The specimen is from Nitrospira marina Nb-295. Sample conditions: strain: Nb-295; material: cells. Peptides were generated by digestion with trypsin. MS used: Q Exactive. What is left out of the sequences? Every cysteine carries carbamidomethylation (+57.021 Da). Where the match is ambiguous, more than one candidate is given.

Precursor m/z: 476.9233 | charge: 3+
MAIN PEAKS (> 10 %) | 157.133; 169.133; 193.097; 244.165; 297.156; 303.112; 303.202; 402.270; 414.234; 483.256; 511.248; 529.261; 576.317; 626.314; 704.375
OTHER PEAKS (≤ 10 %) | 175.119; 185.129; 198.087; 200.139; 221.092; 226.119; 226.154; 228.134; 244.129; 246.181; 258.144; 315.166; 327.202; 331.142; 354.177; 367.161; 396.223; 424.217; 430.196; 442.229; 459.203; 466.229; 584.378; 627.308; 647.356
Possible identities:
1) DKAVDPVGACVGIK: secure, 99%
Formula: C61H105N17O20S | Calculated monoisotopic mass: 1427.7443 Da | Explained intensity: 55% | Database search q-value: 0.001 | Protein match: Transcription termination/antitermination protein NusA (nusA, A0ABM8QUU1) | Position in protein: 241-254 | Observed mass: 1427.748 Da
Peak labels: y7 = 704.375, b5 = 529.261, b4 = 414.234, b6 = 626.314, y5 = 576.317, b5-H2O = 511.248, b3-H2O = 297.156, b2 = 244.129, b2-H2O = 226.119, internal ACV = 331.142, b3 = 315.166, internal VGA = 228.134, y6 = 647.356, b4-H2O = 396.223, internal KA = 200.139